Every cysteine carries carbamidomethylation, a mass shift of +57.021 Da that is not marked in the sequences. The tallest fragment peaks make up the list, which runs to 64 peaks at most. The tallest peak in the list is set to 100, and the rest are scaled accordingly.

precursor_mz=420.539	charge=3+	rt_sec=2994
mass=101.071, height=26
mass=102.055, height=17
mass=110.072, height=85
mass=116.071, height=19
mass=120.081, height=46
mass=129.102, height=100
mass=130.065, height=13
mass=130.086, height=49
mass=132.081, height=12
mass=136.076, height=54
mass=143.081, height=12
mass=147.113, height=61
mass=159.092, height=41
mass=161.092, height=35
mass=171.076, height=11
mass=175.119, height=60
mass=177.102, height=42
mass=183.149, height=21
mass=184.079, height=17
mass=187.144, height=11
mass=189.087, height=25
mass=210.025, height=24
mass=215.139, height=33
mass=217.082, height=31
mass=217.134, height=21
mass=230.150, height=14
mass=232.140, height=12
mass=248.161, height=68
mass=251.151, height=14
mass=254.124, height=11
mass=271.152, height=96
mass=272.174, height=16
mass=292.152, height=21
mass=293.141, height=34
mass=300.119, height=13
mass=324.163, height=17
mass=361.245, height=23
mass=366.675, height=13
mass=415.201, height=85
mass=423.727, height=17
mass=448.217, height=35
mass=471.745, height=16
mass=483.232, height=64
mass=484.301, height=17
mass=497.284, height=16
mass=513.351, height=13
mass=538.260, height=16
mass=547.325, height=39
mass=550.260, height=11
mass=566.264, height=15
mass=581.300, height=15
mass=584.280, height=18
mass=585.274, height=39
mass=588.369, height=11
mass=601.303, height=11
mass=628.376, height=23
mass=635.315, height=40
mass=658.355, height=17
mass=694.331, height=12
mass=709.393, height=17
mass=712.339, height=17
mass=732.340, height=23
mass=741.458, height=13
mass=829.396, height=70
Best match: TSEIPFHSEGR (confidence 0.99)
Modifications: none
Chemical formula: C54H82N16O19
Theoretical neutral mass: 1258.5942 Da
Intensity explained: 33%
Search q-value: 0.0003
Source protein: Protein C1orf43 (C1orf43, Q9BWL3)
Organism: Homo sapiens
Residues the ladder does not order: T1-S2, S8-E9
Annotation:
mz,ion
102.055,immonium E
110.072,immonium H
120.081,immonium F
161.092,a2
171.076,b2-H2O
175.119,y1
189.087,b2
232.140,y2
293.141,y5^2+
300.119,b3-H2O
366.675,y6^2+
415.201,y7^2+
448.217,y4
471.745,y8^2+
585.274,y5
732.340,y6
829.396,y7

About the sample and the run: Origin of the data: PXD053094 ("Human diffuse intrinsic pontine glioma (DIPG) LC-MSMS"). The sample was prepared from Homo sapiens. The sample: material: anti-Flag immunoprecipitate from whole-cell lysate; extract: Flag affinity pull-down, SDS-PAGE gel bands. The peptides come from proteins digested with trypsin. Which instrument and fragmentation? Q Exactive HF and HCD.